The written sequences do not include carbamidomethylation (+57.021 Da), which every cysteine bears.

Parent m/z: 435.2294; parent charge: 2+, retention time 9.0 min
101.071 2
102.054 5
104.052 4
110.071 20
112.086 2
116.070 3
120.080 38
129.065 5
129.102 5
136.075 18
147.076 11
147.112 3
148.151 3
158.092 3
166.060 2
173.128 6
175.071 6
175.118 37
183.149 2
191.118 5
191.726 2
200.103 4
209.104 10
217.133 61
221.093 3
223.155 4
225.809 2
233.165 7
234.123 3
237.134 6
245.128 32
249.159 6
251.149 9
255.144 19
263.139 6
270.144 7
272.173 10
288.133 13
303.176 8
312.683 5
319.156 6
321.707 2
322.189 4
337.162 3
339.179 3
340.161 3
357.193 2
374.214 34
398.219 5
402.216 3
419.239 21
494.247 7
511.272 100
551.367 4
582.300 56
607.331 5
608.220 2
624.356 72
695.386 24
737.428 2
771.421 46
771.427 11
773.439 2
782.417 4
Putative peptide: SSLYFPR
Posterior probability: 0.99
Elemental formula: C41H60N10O11 | Theoretical neutral mass: 868.4443 Da | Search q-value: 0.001 | Order not fixed by the main ion series: none
Assigned peaks: y4+ 582.300; imm(F) 120.080; y1+ 175.118; y5+ 695.386; y3+ 419.239; y2-NH3+ 255.144; imm(Y) 136.075; a2+ 147.076; y2+ 272.173; b3-H2O+ 270.144; b2+ 175.071; y6+ 782.417; y1-NH3+ 158.092; y3-NH3+ 402.216; imm(R-NH3) 112.086

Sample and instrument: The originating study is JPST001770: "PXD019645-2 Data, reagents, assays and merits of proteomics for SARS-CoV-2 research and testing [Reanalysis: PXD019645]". The peptides come from proteins digested with trypsin. Note that the instrument was Orbitrap Fusion Lumos.